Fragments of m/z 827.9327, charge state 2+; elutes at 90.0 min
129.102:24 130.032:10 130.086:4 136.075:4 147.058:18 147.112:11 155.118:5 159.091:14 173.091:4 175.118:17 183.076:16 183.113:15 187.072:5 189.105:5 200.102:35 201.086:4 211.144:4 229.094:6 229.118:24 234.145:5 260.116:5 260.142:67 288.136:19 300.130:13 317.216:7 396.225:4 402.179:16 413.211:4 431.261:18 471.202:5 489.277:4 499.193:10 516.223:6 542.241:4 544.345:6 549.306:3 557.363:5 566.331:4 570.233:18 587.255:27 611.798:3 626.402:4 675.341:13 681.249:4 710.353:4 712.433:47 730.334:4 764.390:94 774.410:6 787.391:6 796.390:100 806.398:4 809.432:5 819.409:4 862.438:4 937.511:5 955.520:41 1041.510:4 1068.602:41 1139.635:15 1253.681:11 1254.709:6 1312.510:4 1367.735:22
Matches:
1) C(+71.04)LNNAIENPALNAVK | leaning
Measured neutral mass: 1653.851 Da
Interpreted peaks: {"y(1)-H2O+": 129.102, "y(1)-NH3+": 130.086, "a(1)+": 147.058, "y(1)+": 147.112, "internal NN": 229.094, "a(2)+": 260.142, "b(2)+": 288.136, "internal NNA": 300.130, "y(3)+": 317.216, "internal NPAL": 396.225, "b(3)+": 402.179, "internal LNNA": 413.211, "y(4)+": 431.261, "b(4)-NH3+": 499.193, "b(4)+": 516.223, "y(5)+": 544.345, "internal PALNAV": 566.331, "b(5)-NH3+": 570.233, "b(5)+": 587.255, "y(7)+": 712.433, "precursor-NH3++": 819.409, "y(9)-H2O+": 937.511, "y(9)+": 955.520, "y(10)+": 1068.602, "y(11)+": 1139.635, "y(12)+": 1253.681, "y(13)+": 1367.735}

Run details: Sample source (organism): Mus musculus. Conditions of this sample: strain: Pkd1 flox/flox; Pax8rtTA; TetOCre; material: primary kidney cell culture; extract: anti-Anks3 immunoprecipitate, 75 kDa gel band. Protein cleavage by trypsin. Measured on Q Exactive Plus.